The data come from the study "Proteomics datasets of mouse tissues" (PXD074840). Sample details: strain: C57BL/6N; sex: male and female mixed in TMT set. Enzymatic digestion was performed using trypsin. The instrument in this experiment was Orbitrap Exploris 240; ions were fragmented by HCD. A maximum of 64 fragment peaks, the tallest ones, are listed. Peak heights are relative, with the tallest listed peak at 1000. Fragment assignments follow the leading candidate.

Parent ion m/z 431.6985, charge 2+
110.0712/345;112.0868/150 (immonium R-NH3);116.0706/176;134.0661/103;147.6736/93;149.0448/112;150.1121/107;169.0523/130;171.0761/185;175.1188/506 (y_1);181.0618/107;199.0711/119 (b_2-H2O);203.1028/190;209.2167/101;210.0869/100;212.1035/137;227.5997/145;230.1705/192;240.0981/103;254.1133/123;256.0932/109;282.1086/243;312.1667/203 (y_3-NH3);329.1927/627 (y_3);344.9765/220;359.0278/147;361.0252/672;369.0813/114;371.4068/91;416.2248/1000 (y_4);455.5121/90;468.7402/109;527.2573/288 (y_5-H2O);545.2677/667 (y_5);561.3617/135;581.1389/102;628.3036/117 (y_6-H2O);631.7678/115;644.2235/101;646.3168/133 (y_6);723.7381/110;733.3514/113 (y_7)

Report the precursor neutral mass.
It is 861.382 Da, since (m/z − 1.00728) × 2 gives that value.

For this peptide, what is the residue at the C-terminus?
Arginine [R].

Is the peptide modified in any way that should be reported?
Affirmative: acetylation on the N-terminus.

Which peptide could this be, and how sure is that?
[+42.0106]-SSTESPGR (near certain, 99%)